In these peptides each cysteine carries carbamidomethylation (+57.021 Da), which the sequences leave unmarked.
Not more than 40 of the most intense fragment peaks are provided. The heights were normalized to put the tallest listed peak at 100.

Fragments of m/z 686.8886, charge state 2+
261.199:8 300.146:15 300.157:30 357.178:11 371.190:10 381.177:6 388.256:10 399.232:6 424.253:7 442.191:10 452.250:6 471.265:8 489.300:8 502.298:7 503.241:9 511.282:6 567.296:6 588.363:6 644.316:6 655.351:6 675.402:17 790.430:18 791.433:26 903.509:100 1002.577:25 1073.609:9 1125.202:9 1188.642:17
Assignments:
ion	m/z
y4	388.256
y5 +T	489.300
y6 +V	588.363
y7 +S	675.402
y8 +D	790.430
y9 +I	903.509
y10 +V	1002.577
y11 +A	1073.609
y12 +D	1188.642
b3 +ALD	300.157
b4 +A	371.190
b5-H2O	452.250
Assignment: ALDAVIDSVTGALK - 99%
Mods: none
Mass error: +1.2 ppm
Cleavages seen: 9 of 13
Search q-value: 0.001
Residues the ladder does not order: A1-L2, G11-K14

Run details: This sample is of Pseudomonas putida origin. Conditions of this sample: strain: SQ1; material: cell lysate; medium: sulfoquinovose; extract: streptavidin pull-down, on-bead digest. Digestion enzyme: trypsin. Note that the instrument was Bruker Daltonics timsTOF series.